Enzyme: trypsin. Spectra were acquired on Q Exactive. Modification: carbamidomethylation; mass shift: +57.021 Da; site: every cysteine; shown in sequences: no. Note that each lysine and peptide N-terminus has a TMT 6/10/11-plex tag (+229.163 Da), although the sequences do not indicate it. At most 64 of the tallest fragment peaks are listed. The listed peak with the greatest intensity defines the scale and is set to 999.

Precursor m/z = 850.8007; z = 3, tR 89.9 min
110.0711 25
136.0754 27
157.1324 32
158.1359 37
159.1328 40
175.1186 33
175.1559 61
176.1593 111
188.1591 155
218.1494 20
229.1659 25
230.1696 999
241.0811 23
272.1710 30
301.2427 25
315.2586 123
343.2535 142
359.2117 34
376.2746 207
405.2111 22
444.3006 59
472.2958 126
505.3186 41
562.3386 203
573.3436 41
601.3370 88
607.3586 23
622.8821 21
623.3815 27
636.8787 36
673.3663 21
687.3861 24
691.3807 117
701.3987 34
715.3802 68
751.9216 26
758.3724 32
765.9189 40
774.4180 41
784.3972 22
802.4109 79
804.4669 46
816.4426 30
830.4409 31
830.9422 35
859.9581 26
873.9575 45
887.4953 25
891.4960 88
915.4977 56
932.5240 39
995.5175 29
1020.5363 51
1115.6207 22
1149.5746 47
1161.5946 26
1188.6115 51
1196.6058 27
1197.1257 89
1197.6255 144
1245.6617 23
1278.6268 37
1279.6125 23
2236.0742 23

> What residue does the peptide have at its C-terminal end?
K, lysine.

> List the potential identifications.
IEENSLKEEESIEGEK
How sure: almost certain

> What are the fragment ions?
tag ion (230.17); y1 (376.27); y3 (562.34); b1 (343.25); b2 (472.30); a1 (315.26); y4 (691.38); y6 (891.50); b3 (601.34); b5 (802.41); b4 (715.38); a2 (444.30); b6 (915.50); y7 (1020.54); y8 (1149.57); y5 (804.47); b11++ (873.96); a3 (573.34); y2 (505.32); a5 (774.42); b9++ (765.92); y9 (1278.63); b7++ (636.88); b10++ isotope (830.94); b8++ (701.40); b10++ (830.44); a6 (887.50); a4 (687.39); b5-H2O (784.40); y4-H2O (673.37)

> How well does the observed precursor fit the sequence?
The m/z calculates to 850.7966, so the error is +4.8 ppm.

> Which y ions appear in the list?
y1, y2, y3, y4, y5, y6, y7, y8 and y9.

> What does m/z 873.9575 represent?
The m/z 873.9575 peak is b11++, meaning the first 11 residues (IEENSLKEEES), charge 2+.

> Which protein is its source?
Chromodomain-helicase-DNA-binding protein 4 (CHD4, Q14839), residues 1566 to 1581.